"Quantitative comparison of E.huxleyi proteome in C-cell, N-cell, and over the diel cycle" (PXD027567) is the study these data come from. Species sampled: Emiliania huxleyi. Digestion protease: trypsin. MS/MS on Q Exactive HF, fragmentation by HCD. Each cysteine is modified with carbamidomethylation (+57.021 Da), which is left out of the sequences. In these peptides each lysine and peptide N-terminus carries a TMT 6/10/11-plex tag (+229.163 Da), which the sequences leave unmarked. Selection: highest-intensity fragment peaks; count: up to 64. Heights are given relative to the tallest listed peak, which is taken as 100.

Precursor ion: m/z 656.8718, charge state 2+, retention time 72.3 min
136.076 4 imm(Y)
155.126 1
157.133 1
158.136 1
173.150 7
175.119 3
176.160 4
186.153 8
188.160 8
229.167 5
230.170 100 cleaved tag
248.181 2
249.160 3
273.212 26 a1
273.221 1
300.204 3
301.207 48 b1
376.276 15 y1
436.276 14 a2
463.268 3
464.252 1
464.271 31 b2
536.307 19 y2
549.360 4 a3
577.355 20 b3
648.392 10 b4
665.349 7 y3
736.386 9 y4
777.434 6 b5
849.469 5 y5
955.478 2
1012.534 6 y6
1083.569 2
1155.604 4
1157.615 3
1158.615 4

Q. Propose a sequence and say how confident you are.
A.
1. AYLAECK (confidence 99%)

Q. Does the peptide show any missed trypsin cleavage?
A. None present.